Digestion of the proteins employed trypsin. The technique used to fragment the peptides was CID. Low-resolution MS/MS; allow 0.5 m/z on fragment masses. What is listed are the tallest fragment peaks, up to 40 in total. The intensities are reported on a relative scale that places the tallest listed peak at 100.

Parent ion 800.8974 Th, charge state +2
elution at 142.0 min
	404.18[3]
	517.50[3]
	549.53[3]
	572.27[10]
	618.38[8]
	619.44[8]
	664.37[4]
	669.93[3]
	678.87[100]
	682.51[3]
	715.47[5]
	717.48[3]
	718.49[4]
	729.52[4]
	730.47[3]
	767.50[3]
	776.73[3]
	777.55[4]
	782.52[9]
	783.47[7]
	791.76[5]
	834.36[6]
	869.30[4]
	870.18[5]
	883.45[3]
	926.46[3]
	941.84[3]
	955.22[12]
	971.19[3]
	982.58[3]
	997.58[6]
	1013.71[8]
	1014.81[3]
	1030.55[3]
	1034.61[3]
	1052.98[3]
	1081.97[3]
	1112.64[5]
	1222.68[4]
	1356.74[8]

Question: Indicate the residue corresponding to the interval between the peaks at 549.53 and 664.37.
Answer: The gap is 114.84, which matches aspartate (D), residue mass 115.03.

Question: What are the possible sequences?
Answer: {"LMPFDYGLDFAGVR": "99%"}

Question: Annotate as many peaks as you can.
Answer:
y12^2+ 678.87
y12 1356.74
y9 997.58
y10 1112.64
y6 664.37
y7 777.55
b6 767.50
y5 549.53
b9-18 1034.61

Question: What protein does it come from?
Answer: Dimodular nonribosomal peptide synthase (dhbF, P45745), residues 352 to 365.

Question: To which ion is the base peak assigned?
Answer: The peak at m/z 678.87 is assigned to y12^2+, which represents the last 12 residues (PFDYGLDFAGVR), charge 2+.

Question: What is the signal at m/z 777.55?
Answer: m/z 777.55 is y7: the last 7 residues (LDFAGVR), charge 1+.